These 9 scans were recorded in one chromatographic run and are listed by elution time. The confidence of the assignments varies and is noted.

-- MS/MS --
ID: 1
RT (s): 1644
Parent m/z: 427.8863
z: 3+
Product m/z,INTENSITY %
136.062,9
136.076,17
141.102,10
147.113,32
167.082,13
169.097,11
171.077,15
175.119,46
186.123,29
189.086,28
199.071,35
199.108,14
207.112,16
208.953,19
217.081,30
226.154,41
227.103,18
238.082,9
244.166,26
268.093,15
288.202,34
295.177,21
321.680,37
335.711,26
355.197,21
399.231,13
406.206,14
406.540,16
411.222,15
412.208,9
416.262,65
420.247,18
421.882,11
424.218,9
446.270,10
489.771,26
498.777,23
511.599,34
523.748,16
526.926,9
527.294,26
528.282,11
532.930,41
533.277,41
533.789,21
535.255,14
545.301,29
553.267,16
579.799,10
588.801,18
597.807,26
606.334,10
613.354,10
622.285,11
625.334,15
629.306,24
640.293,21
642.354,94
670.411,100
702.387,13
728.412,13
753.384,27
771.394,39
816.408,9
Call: SES[-18.0106]PKEPEQLR
Confidence: 85%
Theoretical neutral mass: 1280.6361 Da; Observed mass: 1280.637 Da
Assigned peaks: 167.082 is S[-18.0106]P internal, 175.119 is y1, 189.086 is a2, 199.071 is b2-H2O, 199.108 is EP-CO internal, 217.081 is b2, 226.154 is PK internal, 227.103 is EP internal, 268.093 is b3-H2O, 288.202 is y2, 295.177 is S[-18.0106]PK internal, 321.680 is y5++, 355.197 is PKE internal, 399.231 is y3-NH3, 416.262 is y3, 421.882 is parent-H2O+++, 424.218 is ES[-18.0106]PK internal, 489.771 is y8-H2O++, 498.777 is y8++, 527.294 is y4-H2O, 528.282 is y4-NH3, 545.301 is y4, 588.801 is y10-H2O++, 597.807 is y10++, 622.285 is b6-H2O, 625.334 is y5-NH3, 640.293 is b6, 642.354 is y5, 753.384 is y6-H2O, 771.394 is y6

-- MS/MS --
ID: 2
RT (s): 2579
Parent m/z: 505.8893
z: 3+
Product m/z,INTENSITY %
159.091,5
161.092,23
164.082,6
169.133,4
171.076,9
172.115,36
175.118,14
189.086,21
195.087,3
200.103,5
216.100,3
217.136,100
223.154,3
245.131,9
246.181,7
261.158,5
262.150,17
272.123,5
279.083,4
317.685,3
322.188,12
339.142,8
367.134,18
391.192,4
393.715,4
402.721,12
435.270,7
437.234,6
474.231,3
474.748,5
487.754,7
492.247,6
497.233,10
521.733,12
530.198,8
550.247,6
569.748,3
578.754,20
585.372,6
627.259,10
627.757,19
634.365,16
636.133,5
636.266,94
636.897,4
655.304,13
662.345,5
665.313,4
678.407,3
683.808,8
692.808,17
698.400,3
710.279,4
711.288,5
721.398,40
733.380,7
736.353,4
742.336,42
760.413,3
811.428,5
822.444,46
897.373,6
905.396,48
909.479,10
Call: MIN[+0.9840]GGHYSYTESR
Confidence: 99%
Theoretical neutral mass: 1514.6460 Da; Observed mass: 1514.646 Da
Assigned peaks: 175.118 is y1, 195.087 is GH internal, 217.136 is a2, 245.131 is b2, 262.150 is y2, 367.134 is N[+0.9840]GGH internal, 391.192 is y3, 474.231 is y4-H2O, 521.733 is y8++, 550.247 is y9++, 569.748 is y10-H2O++, 578.754 is y10++, 627.259 is y11-H2O++, 627.757 is b11++, 636.266 is y11++, 655.304 is y5, 683.808 is y12-H2O++, 692.808 is y12++, 742.336 is y6, 905.396 is y7

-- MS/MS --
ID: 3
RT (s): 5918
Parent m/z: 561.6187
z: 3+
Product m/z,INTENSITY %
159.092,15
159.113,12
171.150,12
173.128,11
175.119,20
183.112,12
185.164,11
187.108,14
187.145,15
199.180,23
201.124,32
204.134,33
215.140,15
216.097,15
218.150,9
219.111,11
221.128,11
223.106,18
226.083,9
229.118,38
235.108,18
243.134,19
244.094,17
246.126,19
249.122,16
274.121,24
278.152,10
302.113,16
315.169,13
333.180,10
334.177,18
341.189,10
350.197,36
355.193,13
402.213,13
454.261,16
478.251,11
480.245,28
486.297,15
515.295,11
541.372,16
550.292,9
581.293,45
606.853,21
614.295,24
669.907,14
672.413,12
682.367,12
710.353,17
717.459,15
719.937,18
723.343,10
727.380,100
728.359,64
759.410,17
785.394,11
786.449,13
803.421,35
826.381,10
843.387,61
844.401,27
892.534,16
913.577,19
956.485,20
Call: C[+57.0215]LKPDLLDFTFEGK
Confidence: 99%
Theoretical neutral mass: 1681.8385 Da; Observed mass: 1681.834 Da
Assigned peaks: 187.108 is y2-NH3, 201.124 is DL-CO internal, 204.134 is y2, 221.128 is FT-CO internal, 229.118 is DL internal, 246.126 is a2, 249.122 is FT internal, 274.121 is b2, 315.169 is y3-H2O, 333.180 is y3, 355.193 is b6-H2O++, 402.213 is b3, 478.251 is b8++, 480.245 is y4, 581.293 is y5, 614.295 is b5, 710.353 is b6-NH3, 727.380 is b6, 728.359 is y6, 843.387 is y7, 956.485 is y8

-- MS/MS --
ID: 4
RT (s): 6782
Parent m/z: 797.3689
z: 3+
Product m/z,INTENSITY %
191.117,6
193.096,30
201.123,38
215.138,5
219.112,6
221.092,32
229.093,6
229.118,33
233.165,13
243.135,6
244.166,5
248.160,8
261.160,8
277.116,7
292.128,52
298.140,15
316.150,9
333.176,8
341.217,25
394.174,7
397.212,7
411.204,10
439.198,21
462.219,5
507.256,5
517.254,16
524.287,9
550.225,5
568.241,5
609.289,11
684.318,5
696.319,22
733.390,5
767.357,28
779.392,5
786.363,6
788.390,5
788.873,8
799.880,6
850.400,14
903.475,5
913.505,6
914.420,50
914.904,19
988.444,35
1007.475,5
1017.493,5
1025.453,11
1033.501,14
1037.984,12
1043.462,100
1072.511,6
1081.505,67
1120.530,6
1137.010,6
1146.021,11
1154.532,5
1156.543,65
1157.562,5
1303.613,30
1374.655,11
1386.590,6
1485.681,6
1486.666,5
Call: VESVFETLVEDSPEEESTLTK and a sodium ion in place of a proton (+21.982 Da), position not fixed by the fragments
Confidence: 90%
Observed mass: 2389.085 Da
Assigned peaks: 201.123 is a2, 229.118 is b2, 248.160 is y2, 298.140 is b3-H2O, 316.150 is b3, 397.212 is b4-H2O, 517.254 is y9++, 609.289 is y11-H2O++, 799.880 is y14++, 850.400 is y15++, 914.904 is y16++, 988.444 is y17++, 1033.501 is y9, 1037.984 is y18++, 1072.511 is y19-H2O++, 1081.505 is y19++, 1120.530 is y10, 1137.010 is y20-H2O++, 1146.021 is y20++, 1386.590 is y12

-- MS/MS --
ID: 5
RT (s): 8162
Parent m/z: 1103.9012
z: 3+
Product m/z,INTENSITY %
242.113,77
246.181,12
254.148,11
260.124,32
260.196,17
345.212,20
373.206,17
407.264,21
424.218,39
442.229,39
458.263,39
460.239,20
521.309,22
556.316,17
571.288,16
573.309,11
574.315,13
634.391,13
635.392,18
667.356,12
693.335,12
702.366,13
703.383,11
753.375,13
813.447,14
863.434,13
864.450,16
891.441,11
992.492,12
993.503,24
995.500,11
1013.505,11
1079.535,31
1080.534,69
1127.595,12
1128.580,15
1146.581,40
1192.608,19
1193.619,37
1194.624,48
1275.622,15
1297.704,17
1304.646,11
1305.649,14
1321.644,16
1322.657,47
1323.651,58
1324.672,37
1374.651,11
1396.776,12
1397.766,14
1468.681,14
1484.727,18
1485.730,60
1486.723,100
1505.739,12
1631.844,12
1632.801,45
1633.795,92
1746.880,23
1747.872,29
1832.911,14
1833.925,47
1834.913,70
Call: ASLDRPFTN[+0.9840]LESAFYSIVGLNSLGAQVPDVK
Confidence: 30%
Other contenders: ASLDRPFTNLESAFYSIVGLNSLGAQVPDVK at M+1 - 10%
Observed mass: 3308.682 Da
Assigned peaks (first sequence): 246.181 is y2, 254.148 is b3-H2O, 458.263 is y4, 693.335 is b13-H2O++, 813.447 is y8, 1127.595 is y11, 1192.608 is b22++, 1297.704 is y13, 1304.646 is b25-NH3++, 1396.776 is y14

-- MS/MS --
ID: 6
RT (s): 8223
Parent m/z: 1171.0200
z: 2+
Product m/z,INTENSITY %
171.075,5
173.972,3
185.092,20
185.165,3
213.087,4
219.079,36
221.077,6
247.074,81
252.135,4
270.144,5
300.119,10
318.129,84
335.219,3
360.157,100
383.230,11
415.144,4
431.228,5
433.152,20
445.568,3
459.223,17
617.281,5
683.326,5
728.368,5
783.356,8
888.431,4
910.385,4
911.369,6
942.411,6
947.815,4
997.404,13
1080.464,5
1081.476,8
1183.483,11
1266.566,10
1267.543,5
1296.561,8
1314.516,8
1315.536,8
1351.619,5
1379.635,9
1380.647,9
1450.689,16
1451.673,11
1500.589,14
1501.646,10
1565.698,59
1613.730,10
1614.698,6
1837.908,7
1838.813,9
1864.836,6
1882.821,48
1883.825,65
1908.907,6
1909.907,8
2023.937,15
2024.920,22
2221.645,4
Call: DMLVPTALWSGDHDWLADPSD
Confidence: 99%
Theoretical neutral mass: 2340.0369 Da; Observed mass: 2340.025 Da
Assigned peaks: 185.092 is PS internal, 213.087 is DP internal, 219.079 is a2, 221.077 is y2, 247.074 is b2, 252.135 is PTA-H2O internal, 270.144 is PTA internal, 300.119 is y3-H2O, 318.129 is y3, 360.157 is b3, 383.230 is PTAL internal, 415.144 is y4-H2O, 433.152 is y4, 459.223 is b4, 617.281 is y6, 728.368 is b7, 1314.516 is y12, 1500.589 is y13, 1864.836 is y17-H2O, 1882.821 is y17, 1883.825 is y17 iso1, 1908.907 is b17, 1909.907 is b17 iso1, 2023.937 is b18

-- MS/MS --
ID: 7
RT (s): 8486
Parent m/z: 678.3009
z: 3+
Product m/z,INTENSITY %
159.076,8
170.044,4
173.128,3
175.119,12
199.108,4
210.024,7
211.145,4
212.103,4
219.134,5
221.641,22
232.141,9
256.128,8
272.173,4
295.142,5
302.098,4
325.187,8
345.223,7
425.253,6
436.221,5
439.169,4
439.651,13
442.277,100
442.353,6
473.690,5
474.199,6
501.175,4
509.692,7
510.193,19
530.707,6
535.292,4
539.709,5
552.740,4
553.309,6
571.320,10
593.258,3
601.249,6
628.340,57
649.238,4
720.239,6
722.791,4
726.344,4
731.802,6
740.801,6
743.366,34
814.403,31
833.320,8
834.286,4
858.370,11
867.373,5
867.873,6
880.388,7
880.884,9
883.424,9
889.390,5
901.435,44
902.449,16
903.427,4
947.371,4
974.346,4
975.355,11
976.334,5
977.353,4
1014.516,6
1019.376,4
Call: no reliable match
Observed mass: 2031.881 Da

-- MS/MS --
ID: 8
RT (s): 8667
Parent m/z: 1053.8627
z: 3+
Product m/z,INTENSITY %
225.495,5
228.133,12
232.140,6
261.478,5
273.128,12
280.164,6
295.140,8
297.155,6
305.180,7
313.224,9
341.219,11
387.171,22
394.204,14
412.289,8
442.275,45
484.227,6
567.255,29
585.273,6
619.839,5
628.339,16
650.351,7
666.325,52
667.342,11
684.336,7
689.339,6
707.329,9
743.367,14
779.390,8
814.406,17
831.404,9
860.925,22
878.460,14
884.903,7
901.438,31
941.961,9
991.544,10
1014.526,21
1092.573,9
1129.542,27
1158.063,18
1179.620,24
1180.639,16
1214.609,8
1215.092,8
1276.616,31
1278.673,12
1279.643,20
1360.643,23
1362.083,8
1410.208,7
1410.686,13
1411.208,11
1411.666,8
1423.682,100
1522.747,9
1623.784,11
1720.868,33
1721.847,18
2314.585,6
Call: GLGLVYELGSEQDQQELVSTLVETLMTGK with a sodium ion in place of a proton (+21.982 Da); the site is not settled
Confidence: 40%
Observed mass: 3158.566 Da
Assigned peaks: 228.133 is b3, 305.180 is y3, 313.224 is a4, 341.219 is b4, 650.351 is y6, 779.390 is y7, 878.460 is y8, 991.544 is y9, 1129.542 is y20++, 1158.063 is y21++, 1179.620 is y11, 1214.609 is y22++, 1278.673 is y12, 1360.643 is y24++

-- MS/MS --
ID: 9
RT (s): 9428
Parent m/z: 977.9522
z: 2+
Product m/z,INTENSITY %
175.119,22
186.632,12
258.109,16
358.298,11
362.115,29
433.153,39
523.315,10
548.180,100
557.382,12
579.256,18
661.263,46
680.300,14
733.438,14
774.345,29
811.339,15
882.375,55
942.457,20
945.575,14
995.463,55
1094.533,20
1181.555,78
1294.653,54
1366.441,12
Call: C[+39.9949]FAADIISVLAMTMSGER
Confidence: 70%
Observed mass: 1953.890 Da
Assigned peaks: 175.119 is y1, 258.109 is AAD internal, 362.115 is b3, 433.153 is b4, 548.180 is b5, 579.256 is y5, 661.263 is b6, 680.300 is y6, 774.345 is b7, 811.339 is y7, 882.375 is y8, 995.463 is y9, 1094.533 is y10, 1181.555 is y11, 1294.653 is y12

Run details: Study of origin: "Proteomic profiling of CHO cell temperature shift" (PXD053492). The sample material stems from Cricetulus griseus. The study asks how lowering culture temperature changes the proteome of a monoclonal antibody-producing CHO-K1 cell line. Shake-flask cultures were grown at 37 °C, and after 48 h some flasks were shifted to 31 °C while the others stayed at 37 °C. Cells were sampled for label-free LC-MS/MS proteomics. Recorded for this sample: strain: CHO-K1 (monoclonal antibody producing); material: cells; medium: SFM-II; treatment: temperature shift to 31 °C. The digesting enzyme was trypsin. Acquisition: HCD on Orbitrap Eclipse.